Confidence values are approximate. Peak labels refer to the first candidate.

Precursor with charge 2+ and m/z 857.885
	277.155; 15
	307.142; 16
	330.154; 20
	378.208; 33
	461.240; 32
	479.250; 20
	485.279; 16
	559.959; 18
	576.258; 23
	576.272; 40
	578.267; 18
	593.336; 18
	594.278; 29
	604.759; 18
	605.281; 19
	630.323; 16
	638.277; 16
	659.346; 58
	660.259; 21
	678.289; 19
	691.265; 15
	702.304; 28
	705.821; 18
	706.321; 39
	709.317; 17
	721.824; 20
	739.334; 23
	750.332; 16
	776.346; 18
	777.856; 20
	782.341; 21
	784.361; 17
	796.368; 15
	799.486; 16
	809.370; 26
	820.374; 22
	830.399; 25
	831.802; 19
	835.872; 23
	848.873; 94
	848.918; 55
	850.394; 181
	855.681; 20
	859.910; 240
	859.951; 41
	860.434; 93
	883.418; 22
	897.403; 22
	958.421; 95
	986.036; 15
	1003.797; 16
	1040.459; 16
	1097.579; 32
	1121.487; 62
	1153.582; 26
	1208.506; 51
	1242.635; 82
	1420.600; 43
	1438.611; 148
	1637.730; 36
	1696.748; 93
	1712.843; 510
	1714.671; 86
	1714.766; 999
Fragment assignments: y9 958.421; y10 1121.487; y11 1208.506; y11^2 604.759; y13 1438.611; y14^2 776.346; b2 277.155; b3 378.208; b5 594.278; y7-H2O 782.341; y13-H2O 1420.600; b5-H2O 576.272; b6-H2O 739.334; b8-H2O 897.403; precursor-H2O^2 848.873; precursor 1714.766
Possible peptides:
- YLTESYGTGQDID(-18.01)DR, 0.25
- YLTESYGTGQDIDD(-18.01)R, 0.25
- YLTESYGTGQD(-18.01)IDDR, 0.25
- YLTESYGT(-18.01)GQDIDDR, 0.10
Protein match: Unconventional myosin-VI (Myo6, Q64331) | Protein's organism: Mus musculus | Precursor neutral mass: 1713.755 Da

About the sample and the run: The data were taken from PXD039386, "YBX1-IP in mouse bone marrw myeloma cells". The biological material was derived from Mus musculus. Protease used: trypsin. The instrument was Q Exactive HF, and the fragmentation method was CID.